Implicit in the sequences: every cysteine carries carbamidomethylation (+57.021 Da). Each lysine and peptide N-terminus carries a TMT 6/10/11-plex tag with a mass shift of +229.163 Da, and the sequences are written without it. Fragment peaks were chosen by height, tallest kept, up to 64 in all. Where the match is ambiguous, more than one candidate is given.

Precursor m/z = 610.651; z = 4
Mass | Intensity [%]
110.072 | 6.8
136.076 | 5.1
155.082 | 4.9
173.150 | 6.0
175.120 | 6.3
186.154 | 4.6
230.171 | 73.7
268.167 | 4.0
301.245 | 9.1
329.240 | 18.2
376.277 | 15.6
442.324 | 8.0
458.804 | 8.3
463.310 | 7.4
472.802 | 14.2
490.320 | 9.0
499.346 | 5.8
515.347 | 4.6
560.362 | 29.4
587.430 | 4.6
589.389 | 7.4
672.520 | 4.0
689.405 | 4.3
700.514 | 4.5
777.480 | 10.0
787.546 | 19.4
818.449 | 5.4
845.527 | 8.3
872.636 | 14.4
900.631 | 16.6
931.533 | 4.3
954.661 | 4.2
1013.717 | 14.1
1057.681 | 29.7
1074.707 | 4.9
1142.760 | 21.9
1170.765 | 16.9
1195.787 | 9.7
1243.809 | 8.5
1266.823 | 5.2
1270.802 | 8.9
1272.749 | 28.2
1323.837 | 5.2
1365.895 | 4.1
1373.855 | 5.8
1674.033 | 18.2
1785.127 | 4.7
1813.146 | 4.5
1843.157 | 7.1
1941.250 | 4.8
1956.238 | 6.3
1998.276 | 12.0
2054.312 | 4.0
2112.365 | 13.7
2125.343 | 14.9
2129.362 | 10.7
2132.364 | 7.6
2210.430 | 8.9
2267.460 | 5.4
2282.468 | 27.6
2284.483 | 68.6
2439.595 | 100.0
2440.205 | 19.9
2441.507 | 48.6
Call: VLGPKIEAVQKVNK
Probability: 99%
Elemental formula: C101[13C]16H203N23[15N]4O27 | Explained intensity: 36% | Bonds covered: 10 of 13 | From protein: Hepatoma-derived growth factor-related protein 2 (HDGFL2, Q7Z4V5) | Protein positions: 550-563 | Organism: Homo sapiens | Observed mass: 2438.575 Da | Residues the ladder does not order: P4-I6, Q10-K11
Peak labels: whole tag (230.171); a1 (301.245); b1 (329.240); y1 (376.277); b2 (442.324); y2 (490.320); b3 (499.346); y3 (589.389); y5-NH3 (1057.681); y5 (1074.707); b7 (1195.787); b8 (1266.823); b9 (1365.895); y8 (1373.855); y11 (1941.250); y12 (1998.276); p (2439.595)

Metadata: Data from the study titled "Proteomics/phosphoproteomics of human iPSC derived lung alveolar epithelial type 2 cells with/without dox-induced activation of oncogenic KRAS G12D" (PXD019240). Sample source (organism): Homo sapiens. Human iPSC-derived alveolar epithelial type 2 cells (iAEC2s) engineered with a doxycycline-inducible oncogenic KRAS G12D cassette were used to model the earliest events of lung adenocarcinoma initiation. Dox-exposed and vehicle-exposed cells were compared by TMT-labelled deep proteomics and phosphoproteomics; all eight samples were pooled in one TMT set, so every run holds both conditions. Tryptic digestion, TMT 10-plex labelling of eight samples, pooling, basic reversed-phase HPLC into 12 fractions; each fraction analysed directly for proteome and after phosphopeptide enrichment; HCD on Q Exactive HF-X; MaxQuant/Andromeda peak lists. The protease here was trypsin. Acquired on Q Exactive HF-X. Fragment peaks have been charge-reduced to 1+ wherever their charge could be determined.